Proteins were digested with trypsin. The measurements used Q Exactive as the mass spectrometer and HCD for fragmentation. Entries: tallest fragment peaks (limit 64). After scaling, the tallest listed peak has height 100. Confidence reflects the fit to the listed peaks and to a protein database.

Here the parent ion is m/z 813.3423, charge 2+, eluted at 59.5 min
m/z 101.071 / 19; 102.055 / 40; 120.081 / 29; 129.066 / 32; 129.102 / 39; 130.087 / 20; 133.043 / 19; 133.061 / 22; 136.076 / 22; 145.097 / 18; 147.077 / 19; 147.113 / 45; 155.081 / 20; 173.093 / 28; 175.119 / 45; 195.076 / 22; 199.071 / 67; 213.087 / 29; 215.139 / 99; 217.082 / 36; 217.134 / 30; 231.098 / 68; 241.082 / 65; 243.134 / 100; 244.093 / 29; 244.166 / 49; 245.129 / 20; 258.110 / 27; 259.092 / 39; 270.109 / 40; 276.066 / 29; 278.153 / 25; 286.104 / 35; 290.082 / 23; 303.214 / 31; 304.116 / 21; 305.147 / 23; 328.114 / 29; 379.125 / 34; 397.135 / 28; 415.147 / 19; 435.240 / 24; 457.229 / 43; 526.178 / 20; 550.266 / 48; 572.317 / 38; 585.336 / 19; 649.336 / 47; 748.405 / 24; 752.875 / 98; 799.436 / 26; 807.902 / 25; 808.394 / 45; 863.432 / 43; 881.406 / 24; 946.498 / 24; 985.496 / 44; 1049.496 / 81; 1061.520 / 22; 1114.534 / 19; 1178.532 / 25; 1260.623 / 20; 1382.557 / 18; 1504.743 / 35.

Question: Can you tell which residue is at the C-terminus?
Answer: R, that is, arginine.

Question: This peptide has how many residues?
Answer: Number of residues: 14.

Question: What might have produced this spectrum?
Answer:
- ATDC[Carbamidomethyl]EGEDVVDM[Oxidation]LR (0.99)

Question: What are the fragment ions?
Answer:
102.055: Imm-E
133.043: Imm-C(cam)
145.097: a2
155.081: b2-18
173.093: b2
175.119: y1
270.109: b3-18
435.240: y3
550.266: y4
585.336: y5-64
649.336: y5
748.405: y6
799.436: y7-64
863.432: y7
985.496: y9-64
1049.496: y9
1114.534: y10-64
1178.532: y10
Apparently also in the isolation window: EESSELEQPFAQDTSSVGPDRK, charge 3, m/z 812.71; its peaks: y1 147.113, b2 259.092, y2 303.214, y5 572.317, y9 946.498, y10 1061.520, y12 1260.623, y14 1504.743